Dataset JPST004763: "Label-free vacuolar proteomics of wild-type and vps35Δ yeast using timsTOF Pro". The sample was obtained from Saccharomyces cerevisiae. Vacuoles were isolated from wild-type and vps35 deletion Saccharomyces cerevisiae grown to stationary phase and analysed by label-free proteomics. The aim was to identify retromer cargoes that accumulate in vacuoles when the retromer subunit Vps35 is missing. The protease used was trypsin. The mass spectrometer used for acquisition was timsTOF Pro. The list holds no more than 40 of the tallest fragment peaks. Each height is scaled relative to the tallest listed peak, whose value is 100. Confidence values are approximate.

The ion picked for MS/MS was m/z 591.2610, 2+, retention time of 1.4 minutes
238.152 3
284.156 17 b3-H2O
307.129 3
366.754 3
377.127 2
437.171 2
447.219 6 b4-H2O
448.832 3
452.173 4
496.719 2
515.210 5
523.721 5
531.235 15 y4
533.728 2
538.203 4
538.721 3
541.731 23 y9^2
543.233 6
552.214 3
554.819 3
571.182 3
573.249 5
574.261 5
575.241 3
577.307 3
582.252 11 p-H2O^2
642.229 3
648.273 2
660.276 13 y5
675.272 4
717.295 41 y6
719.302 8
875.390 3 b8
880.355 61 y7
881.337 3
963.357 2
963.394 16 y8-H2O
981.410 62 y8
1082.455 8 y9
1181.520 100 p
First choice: VTTYGESHC[+57.0215]K (90%)
PTMs: carbamidomethylation on C9 | Molecular formula: C49H76N14O18S | Share of listed intensity explained: 80% | Backbone bonds with an ion: 7 of 9 | Source protein: Chorismate synthase ARO2 (ARO2, P28777) | Position in protein: 10-19 | Protein's organism: Saccharomyces cerevisiae | Neutral mass: 1180.507 Da | Residues the ladder does not order: S7-H8, C9-K10